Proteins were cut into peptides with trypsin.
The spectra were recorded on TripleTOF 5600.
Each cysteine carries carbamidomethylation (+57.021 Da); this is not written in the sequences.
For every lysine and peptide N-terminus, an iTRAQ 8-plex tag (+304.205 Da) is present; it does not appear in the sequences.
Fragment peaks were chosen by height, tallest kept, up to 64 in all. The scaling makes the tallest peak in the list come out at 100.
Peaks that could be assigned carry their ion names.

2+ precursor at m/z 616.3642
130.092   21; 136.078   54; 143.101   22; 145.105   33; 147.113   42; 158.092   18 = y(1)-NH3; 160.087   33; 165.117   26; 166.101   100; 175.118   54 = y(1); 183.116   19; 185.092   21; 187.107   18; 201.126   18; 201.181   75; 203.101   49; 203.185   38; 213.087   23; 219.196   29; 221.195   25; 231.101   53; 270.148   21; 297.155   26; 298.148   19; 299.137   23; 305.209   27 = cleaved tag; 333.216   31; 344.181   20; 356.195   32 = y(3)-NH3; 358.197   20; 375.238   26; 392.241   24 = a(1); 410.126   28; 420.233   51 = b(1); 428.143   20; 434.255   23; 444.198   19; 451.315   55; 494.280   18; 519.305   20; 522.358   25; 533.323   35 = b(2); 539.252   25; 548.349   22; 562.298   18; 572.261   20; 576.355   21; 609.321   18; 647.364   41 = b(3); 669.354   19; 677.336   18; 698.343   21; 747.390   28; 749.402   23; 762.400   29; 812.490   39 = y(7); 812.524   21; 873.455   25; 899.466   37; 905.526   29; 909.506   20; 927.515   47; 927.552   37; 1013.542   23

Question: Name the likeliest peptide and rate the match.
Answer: DINLVPTR - probable, 95%

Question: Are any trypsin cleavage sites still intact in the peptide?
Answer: Zero.